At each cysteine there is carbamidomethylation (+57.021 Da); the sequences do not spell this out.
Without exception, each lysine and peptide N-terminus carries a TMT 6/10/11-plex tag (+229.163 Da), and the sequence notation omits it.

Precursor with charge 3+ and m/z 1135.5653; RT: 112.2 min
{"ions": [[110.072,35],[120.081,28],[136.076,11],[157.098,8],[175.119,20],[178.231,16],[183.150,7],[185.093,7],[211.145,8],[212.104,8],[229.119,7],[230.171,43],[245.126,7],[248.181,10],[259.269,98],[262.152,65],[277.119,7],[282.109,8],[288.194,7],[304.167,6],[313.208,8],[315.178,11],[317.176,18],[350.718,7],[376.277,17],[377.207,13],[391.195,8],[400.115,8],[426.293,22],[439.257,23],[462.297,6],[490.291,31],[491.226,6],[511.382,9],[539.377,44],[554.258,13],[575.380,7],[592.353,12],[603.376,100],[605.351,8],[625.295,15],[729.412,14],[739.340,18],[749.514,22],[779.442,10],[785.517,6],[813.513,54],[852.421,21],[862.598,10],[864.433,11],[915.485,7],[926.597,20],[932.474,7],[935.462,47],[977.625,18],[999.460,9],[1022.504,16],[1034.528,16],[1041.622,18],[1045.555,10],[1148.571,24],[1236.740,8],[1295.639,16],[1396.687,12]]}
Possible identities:
- M(+15.99)IIPLLDTTGVWDDETFNVM(+15.99)LNAYESR (probable, 90%)
Calculated mass: 3403.6519 Da
Error: +6.5 ppm
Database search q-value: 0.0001
Neutral mass: 3403.674 Da
Order not shown by the fragments: P4-L5, T8-V19
Assigned peaks:
b3	603.376
y2	262.152
b5	813.513
y8-CH4SO	935.462
b3-CH4SO	539.377
whole tag	230.171
b2	490.291
immonium F	120.081
y10-CH4SO	1148.571
internal PLLD	439.257
b2-CH4SO	426.293
b5-CH4SO	749.514
y7	852.421
b6	926.597
y1	175.119
b7	1041.622
b7-CH4SO	977.625
y6	739.340
y11-CH4SO	1295.639
y9-CH4SO	1034.528
y5	625.295
y4	554.258
b1	377.207
y12-CH4SO	1396.687
immonium Y	136.076
b6-CH4SO	862.598
y8	999.460
b10-CH4SO	1236.740
y3	391.195
a3	575.380
y2-NH3	245.126
a2	462.297
y8-H2O++	491.226
a5	785.517

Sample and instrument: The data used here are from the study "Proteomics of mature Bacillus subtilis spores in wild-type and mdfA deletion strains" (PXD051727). Taxon: Bacillus subtilis PY79. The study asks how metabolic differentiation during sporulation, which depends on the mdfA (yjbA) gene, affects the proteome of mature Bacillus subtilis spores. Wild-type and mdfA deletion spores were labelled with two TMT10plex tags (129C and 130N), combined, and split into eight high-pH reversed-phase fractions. Recorded for this sample: strain: PY79; material: mature spores; extract: high pH reversed-phase peptide fraction; fraction: 5. Digestion of the proteins employed trypsin. Data acquired on Orbitrap Fusion.